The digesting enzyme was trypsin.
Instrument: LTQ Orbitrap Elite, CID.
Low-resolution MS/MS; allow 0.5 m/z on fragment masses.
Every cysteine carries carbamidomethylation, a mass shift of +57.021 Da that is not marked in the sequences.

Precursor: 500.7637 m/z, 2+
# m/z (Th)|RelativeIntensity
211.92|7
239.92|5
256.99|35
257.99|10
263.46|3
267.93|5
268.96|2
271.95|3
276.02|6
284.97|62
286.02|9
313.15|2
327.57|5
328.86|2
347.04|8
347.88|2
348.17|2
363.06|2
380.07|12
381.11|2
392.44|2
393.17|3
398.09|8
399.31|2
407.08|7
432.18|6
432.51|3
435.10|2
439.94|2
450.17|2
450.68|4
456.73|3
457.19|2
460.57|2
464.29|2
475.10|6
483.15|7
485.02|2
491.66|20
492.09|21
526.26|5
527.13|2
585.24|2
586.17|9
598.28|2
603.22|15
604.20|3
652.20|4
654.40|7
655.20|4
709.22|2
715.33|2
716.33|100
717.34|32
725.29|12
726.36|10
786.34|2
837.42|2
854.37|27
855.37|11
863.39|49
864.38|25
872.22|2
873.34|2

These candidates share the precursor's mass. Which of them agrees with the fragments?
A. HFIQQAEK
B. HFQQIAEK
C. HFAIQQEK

A - HFIQQAEK. Matching b and y ions: 16 for A, 12 for B and 8 for C.

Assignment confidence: very strong
Matched peaks:
256.99: a2
276.02: y2
284.97: b2
347.04: y3
380.07: b3-H2O
381.11: b3-H2O M+1
398.09: b3
432.18: y7++
457.19: y4-H2O
475.10: y4
491.66: prec-H2O++
526.26: b4
527.13: b4 M+1
585.24: y5-H2O
586.17: y5-NH3
603.22: y5
604.20: y5 M+1
654.40: b5
716.33: y6
717.34: y6 M+1
725.29: b6
854.37: b7
855.37: b7 M+1
863.39: y7
864.38: y7 M+1